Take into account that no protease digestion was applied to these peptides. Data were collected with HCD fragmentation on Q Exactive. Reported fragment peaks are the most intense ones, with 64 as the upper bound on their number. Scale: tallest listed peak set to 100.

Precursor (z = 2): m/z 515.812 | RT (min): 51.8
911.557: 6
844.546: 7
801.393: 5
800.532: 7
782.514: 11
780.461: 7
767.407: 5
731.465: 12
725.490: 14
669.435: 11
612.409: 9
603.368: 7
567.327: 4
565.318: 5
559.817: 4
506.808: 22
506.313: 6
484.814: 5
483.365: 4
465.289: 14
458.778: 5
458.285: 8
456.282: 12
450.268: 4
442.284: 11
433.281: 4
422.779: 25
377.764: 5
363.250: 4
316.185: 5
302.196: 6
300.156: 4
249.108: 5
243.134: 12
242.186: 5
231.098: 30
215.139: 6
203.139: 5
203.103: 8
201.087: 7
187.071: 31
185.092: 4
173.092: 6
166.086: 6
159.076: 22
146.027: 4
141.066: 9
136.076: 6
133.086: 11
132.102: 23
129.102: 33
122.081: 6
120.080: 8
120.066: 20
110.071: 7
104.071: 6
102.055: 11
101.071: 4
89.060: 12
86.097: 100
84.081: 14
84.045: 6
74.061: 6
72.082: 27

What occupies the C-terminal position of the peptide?
That is threonine (T).

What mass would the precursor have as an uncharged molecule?
1029.609 Da, calculated as (m/z − 1.00728) × 2.

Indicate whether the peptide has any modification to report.
None.

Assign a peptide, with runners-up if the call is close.
GELKKLLET, probability 99%

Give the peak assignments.
- imm(T), 74.061
- imm(E-H2O), 84.045
- imm(K-NH3), 84.081
- imm(L/I), 86.097
- y1-H2O, 102.055
- y1, 120.066
- a2, 159.076
- b2, 187.071
- int(EL-CO), 215.139
- y2-H2O, 231.098
- int(LK), 242.186
- int(EL), 243.134
- y2, 249.108
- b3, 300.156
- y7²⁺, 422.779
- b8²⁺, 456.282
- int(LKKL), 483.365
- precursor-H2O²⁺, 506.808
- y5, 603.368
- b6, 669.435
- y6, 731.465
- b7, 782.514
- y7, 844.546
- b8, 911.557